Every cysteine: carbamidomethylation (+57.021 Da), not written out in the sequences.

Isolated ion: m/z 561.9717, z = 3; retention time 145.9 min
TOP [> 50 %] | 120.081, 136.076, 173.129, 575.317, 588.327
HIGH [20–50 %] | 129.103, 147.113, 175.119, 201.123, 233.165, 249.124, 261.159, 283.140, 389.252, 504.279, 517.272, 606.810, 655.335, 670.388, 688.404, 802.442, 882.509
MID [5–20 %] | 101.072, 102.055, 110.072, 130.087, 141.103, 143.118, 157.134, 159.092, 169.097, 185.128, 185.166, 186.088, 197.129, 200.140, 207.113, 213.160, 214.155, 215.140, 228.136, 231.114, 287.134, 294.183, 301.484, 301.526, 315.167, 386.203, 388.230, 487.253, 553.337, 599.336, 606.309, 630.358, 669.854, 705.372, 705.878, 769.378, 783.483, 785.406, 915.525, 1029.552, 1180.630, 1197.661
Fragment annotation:
  173.129 a2
  575.317 y5
  802.442 y7
  670.388 y6-18
  175.119 y1
  688.404 y6
  201.123 b2
  283.140 internal PAN
  504.279 y4
  389.252 y3
  655.335 b7
  1197.661 y11
  785.406 y7-17
  315.167 b3
  915.525 y8
  599.336 y11^2
  487.253 b5
  287.134 internal NAT
  386.203 b4
  769.378 b8
  1180.630 b12
Candidate: SINATPANINLADLTR - 0.99
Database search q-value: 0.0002 | Measured neutral mass: 1682.893 Da | Termini: one end was not made by the enzyme | Stretches of unproven order: S1-I2, P6-A7, L14-T15

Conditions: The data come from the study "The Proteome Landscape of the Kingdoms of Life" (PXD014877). Conditions of this sample: organism: Gallus gallus; fraction: high-pH fraction 7. Cleavage enzyme: trypsin. Fragment spectra were generated by HCD and measured on Q Exactive.